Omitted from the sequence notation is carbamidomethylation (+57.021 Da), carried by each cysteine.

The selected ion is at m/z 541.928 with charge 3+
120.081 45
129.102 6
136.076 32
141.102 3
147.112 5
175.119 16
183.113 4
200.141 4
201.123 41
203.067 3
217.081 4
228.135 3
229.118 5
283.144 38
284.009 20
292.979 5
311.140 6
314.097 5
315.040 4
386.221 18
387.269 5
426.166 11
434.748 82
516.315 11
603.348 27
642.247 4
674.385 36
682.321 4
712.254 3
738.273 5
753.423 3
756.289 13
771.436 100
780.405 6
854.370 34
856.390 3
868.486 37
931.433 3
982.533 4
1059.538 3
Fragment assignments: 175.119 (y1+) | 387.269 (y3+) | 516.315 (y4+) | 603.348 (y5+) | 674.385 (y6+) | 771.436 (y7+) | 386.221 (y7++) | 868.486 (y8+) | 434.748 (y8++) | 982.533 (y9+) | 311.140 (b2+) | 426.166 (b3+) | 642.247 (b5+) | 756.289 (b6+) | 753.423 (y7-H2O+) | 738.273 (b6-H2O+) | 283.144 (a2+) | 201.123 (internal-EV-CO) | 203.067 (internal-DS) | 217.081 (internal-SE) | 229.118 (internal-EV) | 120.081 (F immonium) | 136.076 (Y immonium)
Proposed peptides:
- FYDSENPPASEVLR (high)
PTMs: none
From protein: Serum paraoxonase/arylesterase 1 (PON1, P27169)
Precursor neutral mass: 1622.762 Da

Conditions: Species of origin: Homo sapiens. Ion dissociation was performed by HCD.